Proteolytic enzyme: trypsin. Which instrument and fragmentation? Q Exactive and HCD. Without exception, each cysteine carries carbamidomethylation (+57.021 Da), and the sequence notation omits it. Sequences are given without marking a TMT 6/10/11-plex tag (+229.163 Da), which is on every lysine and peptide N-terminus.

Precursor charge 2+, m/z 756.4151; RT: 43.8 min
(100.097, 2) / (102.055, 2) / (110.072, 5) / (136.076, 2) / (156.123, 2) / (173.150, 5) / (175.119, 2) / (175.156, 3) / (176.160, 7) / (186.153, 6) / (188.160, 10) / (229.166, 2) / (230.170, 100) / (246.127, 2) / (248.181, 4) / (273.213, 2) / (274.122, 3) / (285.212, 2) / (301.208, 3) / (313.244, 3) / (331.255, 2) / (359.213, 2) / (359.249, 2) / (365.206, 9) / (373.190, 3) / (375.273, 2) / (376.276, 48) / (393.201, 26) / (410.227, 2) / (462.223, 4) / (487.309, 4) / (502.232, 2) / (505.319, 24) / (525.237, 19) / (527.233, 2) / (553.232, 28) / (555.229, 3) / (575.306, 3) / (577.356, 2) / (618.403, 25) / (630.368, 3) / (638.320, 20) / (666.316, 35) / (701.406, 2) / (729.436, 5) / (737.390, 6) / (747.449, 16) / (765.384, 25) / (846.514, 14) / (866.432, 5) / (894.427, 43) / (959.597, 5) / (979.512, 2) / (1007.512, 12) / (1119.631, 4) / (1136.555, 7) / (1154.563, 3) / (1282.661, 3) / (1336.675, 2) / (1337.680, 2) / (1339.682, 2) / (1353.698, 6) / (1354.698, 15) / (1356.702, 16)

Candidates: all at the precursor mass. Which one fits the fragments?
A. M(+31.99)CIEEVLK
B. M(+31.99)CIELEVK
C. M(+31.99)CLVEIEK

Select C (M(+31.99)CLVEIEK).

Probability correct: 90%
Peak identities: 376.276 = y1 | 505.319 = y2 | 618.403 = y3 | 747.449 = y4 | 846.514 = y5 | 959.597 = y6 | 1119.631 = y7 | 393.201 = b1 | 553.232 = b2 | 666.316 = b3 | 765.384 = b4 | 894.427 = b5 | 1007.512 = b6 | 1136.555 = b7 | 359.249 = y1-NH3 | 487.309 = y2-H2O | 729.436 = y4-H2O | 365.206 = a1 | 525.237 = a2 | 638.320 = a3 | 737.390 = a4 | 866.432 = a5 | 979.512 = a6 | 246.127 = int. CL-CO | 274.122 = int. CL | 373.190 = int. CLV | 502.232 = int. CLVE | 102.055 = Imm-E | 230.170 = intact tag